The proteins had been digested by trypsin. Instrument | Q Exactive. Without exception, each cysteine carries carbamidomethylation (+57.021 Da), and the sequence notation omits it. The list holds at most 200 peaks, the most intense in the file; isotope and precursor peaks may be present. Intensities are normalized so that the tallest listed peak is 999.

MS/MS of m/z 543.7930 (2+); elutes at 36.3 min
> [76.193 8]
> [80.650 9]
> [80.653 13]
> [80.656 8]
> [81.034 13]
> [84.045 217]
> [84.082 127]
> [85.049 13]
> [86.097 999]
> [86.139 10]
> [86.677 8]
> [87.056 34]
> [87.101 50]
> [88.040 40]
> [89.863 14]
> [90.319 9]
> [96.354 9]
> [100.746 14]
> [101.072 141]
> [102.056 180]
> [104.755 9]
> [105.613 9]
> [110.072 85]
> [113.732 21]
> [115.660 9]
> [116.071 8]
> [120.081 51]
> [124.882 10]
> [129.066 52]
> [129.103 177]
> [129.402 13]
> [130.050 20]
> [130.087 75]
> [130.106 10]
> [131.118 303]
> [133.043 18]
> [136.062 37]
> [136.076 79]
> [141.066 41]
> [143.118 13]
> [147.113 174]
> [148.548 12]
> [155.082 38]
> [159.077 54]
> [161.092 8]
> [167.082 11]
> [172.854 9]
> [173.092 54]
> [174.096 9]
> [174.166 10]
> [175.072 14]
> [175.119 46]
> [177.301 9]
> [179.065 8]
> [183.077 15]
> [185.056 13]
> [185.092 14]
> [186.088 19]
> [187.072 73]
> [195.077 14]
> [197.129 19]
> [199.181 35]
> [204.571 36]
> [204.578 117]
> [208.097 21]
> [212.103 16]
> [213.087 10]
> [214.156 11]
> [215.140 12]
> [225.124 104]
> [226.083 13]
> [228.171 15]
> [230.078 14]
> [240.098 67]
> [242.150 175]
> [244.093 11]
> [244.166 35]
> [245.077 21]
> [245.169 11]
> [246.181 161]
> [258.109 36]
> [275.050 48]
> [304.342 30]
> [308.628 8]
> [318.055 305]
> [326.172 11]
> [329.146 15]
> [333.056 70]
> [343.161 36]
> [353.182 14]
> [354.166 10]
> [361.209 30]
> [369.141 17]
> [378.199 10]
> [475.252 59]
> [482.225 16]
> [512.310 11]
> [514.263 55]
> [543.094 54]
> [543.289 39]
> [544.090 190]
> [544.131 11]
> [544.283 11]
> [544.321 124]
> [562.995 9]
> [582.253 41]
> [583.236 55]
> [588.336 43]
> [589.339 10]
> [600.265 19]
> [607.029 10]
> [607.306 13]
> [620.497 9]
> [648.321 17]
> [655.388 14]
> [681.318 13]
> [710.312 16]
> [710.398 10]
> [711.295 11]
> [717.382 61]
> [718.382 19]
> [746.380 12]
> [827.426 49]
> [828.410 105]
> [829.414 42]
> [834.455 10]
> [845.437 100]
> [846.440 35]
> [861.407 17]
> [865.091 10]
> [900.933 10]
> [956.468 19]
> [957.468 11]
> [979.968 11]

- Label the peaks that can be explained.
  {"84.045": "imm. E-H2O", "84.082": "imm. K-NH3", "85.049": "imm. E-H2O isotope", "86.097": "imm. L/I", "87.056": "imm. N", "88.040": "imm. D", "101.072": "imm. Q", "102.056": "imm. E", "129.103": "y1-H2O", "130.087": "y1-NH3", "147.113": "y1", "214.156": "a2", "225.124": "b2-NH3", "228.171": "y2-H2O", "242.150": "b2", "246.181": "y2", "329.146": "internal-NDV", "343.161": "internal-LND", "353.182": "b3-NH3", "361.209": "y3", "475.252": "y4", "482.225": "b4-NH3", "588.336": "y5", "589.339": "y5 isotope", "717.382": "y6", "718.382": "y6 isotope", "827.426": "y7-H2O", "828.410": "y7-NH3", "829.414": "y7-NH3 isotope", "845.437": "y7", "846.440": "y7 isotope", "956.468": "y8-NH3", "957.468": "y8-NH3 isotope"}

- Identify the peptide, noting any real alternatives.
    LQQELNDVK (0.99)

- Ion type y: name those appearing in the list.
  y1, y2, y3, y4, y5, y6 and y7.

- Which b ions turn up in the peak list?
  b2.